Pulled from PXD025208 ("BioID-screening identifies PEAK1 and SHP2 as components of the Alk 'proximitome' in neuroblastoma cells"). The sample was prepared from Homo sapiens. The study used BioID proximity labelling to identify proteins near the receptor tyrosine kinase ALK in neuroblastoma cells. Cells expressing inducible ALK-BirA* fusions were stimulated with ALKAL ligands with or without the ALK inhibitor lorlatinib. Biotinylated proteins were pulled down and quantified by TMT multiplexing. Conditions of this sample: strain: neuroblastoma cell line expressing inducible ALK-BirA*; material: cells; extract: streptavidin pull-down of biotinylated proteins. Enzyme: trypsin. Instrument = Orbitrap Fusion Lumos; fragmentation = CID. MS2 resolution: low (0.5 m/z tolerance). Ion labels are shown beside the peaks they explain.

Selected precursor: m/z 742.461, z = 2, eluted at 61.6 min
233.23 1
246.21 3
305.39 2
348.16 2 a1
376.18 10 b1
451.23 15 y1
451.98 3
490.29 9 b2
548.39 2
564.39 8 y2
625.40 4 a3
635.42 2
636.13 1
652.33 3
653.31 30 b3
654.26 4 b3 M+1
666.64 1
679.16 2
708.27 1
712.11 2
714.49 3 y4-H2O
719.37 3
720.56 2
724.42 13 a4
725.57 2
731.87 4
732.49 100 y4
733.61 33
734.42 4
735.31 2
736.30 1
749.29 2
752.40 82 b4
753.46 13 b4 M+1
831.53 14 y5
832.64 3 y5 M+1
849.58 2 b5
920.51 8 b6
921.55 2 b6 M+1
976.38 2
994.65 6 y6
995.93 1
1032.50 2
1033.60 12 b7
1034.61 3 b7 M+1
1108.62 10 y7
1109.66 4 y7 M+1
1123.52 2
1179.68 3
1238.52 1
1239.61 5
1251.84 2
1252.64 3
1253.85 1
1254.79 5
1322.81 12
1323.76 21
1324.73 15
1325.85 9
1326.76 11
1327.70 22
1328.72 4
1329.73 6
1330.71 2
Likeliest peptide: [+304.2071]-ANYVPALK[+304.2071] (99%)
Calculated mass: 1482.9055 Da | Matched intensity: 64% | Organism: Homo sapiens | Observed mass: 1482.907 Da | Order taken from the database: none